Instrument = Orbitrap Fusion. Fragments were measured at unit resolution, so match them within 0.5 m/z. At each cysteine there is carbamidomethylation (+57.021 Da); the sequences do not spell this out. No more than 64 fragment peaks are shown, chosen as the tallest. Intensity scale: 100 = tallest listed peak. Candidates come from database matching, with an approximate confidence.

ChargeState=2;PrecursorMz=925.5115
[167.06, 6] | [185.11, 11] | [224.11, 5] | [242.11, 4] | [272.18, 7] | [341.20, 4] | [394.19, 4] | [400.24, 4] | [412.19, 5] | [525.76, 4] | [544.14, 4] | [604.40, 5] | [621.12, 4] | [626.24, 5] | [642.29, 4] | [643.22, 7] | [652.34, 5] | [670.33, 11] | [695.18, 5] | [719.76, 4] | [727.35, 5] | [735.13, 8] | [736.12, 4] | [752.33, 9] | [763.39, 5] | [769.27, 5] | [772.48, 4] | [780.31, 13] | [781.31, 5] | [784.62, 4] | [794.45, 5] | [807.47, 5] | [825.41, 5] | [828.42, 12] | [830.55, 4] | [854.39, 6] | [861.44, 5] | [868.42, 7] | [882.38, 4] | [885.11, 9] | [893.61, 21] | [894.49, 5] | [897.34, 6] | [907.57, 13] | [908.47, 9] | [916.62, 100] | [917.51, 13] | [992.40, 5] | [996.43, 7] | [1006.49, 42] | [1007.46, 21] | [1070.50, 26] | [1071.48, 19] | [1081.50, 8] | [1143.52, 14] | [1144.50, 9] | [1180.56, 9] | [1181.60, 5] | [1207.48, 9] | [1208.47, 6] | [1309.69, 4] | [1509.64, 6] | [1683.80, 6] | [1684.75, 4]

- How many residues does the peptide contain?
  Residue count: 16.

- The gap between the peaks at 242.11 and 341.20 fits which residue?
  gap=99.09; residue=valine (V); residue mass=99.07

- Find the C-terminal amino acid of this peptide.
  Arginine, i.e. R.

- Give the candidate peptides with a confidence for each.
  R[Label:13C(6)15N(4)]FVQEVVQSQQVAVGR[Label:13C(6)15N(4)]
Confidence: 99%

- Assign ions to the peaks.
  167.06: y1-18 | 185.11: y1 | 224.11: y2-18 | 242.11: y2 | 341.20: y3 | 394.19: y4-18 | 412.19: y4 | 642.29: a5 | 652.34: b5-18 | 670.33: b5 | 752.33: b6-17 | 769.27: b6 | 854.39: y8 | 868.42: b7 | 916.62: precursor-18^2+ | 996.43: b8 | 1081.50: y10 | 1180.56: y11 | 1181.60: y11 M+1 | 1309.69: y12 | 1509.64: b13 | 1683.80: y15 | 1684.75: y15 M+1

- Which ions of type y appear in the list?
  y1, y2, y3, y4, y8, y10, y11, y12 and y15.